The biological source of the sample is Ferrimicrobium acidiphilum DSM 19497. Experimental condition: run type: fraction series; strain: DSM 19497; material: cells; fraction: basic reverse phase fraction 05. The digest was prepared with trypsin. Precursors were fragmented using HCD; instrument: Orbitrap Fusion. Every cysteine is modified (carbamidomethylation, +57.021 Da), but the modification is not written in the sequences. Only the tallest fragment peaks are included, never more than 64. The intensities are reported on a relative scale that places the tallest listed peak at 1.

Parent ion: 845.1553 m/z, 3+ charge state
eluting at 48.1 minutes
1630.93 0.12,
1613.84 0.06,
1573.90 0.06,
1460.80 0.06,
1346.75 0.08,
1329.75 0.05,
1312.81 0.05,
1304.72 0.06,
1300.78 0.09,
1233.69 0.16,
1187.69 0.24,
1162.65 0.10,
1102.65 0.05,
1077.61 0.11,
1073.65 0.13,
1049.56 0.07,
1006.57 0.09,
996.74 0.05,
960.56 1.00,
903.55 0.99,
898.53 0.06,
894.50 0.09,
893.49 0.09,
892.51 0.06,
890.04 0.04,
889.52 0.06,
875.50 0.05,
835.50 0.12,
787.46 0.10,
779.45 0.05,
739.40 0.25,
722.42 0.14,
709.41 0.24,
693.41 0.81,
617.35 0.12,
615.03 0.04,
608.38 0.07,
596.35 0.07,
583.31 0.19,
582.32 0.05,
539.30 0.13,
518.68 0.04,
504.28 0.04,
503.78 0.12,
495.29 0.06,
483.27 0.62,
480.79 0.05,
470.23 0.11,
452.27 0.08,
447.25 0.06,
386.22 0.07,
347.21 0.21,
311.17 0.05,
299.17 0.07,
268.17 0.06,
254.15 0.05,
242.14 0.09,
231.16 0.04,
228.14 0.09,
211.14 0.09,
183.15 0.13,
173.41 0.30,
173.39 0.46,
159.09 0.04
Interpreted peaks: [(183.15, "int. PL-CO"), (211.14, "int. PL"), (228.14, "int. NL"), (242.14, "y5++"), (254.15, "b3"), (299.17, "int. NLA"), (311.17, "int. PVN"), (347.21, "y7++"), (386.22, "y4"), (452.27, "y9++"), (470.23, "int. PLGSD"), (480.79, "y10++"), (483.27, "y5"), (495.29, "int. PVNLA"), (583.31, "int. PLGSDI"), (596.35, "y6"), (608.38, "int. PVNLAI"), (693.41, "y7"), (739.40, "b8"), (889.52, "y18-NH3++"), (903.55, "y9"), (960.56, "y10"), (1049.56, "b11"), (1073.65, "y11"), (1162.65, "b12"), (1187.69, "y12"), (1233.69, "b13"), (1300.78, "y13"), (1329.75, "b14-NH3"), (1346.75, "b14"), (1460.80, "b15"), (1573.90, "b16"), (1630.93, "b17")]
Plausible peptides: {"GVPLGSDIPVNLAINLGPLPLPPGGR": "99%"}
Modified residues: none
Monoisotopic mass: 2532.4428 Da
Precursor mass error: +0.5 ppm
Matched intensity: 68%
Bond coverage: 13 of 25
Source protein: Uncharacterized protein (FEAC_01460, A0A0D8FYK0)
Position in protein: 64-89
Precursor neutral mass: 2532.444 Da
Order not shown by the fragments: G1-P3, L4-I8, P9-N11, P18-L19, P23-R26